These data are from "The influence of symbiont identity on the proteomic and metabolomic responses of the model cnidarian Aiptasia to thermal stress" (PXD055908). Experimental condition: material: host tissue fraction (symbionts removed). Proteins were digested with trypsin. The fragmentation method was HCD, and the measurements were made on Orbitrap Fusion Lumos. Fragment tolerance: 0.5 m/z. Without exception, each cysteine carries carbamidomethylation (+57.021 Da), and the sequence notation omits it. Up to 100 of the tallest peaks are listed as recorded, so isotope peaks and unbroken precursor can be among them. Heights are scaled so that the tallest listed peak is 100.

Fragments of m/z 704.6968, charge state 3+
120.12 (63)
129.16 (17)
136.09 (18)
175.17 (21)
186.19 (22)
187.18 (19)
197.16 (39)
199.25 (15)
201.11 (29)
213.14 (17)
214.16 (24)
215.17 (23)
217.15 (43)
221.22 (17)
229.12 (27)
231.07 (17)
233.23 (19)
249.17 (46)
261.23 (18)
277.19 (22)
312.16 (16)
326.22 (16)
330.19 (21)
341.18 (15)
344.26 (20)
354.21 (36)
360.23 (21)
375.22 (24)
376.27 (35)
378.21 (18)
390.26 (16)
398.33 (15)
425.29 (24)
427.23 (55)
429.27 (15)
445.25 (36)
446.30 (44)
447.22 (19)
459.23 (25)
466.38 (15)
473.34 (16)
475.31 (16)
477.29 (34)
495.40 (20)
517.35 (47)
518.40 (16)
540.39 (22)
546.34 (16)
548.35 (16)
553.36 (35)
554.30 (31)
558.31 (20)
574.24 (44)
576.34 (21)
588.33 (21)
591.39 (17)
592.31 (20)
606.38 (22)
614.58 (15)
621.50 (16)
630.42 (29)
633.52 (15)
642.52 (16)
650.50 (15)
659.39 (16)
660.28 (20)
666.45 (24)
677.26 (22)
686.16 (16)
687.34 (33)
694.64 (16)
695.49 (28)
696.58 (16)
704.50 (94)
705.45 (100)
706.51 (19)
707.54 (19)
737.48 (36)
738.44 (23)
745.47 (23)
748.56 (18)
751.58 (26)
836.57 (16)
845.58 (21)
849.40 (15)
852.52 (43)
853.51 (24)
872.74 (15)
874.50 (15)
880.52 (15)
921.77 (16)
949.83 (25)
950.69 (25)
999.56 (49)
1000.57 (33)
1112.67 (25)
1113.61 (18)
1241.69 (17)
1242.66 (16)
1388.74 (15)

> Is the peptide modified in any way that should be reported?
None to report.

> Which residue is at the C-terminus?
That is lysine (K).

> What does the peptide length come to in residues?
Length: 18 residues.

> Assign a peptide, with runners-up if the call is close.
VNGPNEIFEIFDAISYRK, very high

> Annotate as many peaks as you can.
| m/z | ion |
|---|---|
| 120.12 | imm F |
| 129.16 | y1-H2O |
| 136.09 | imm Y |
| 186.19 | a2 |
| 214.16 | b2 |
| 466.38 | y3 |
| 553.36 | y4 |
| 621.50 | y10 2+ |
| 666.45 | y5 |
| 737.48 | y6 |
| 751.58 | y12 2+ |
| 852.52 | y7 |
| 921.77 | y15 2+ |
| 999.56 | y8 |
| 1000.57 | y8 M+1 |
| 1112.67 | y9 |
| 1241.69 | y10 |
| 1388.74 | y11 |

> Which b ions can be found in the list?
b2.

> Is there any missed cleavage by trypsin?
1, C-terminal to R17.

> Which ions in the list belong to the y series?
y3, y4, y5, y6, y7, y8, y9, y10, y11, y12 and y15.

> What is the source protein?
Aminopeptidase (A0A913XCV6), residues 465 to 482 (not unique: other genes encoding it, 1).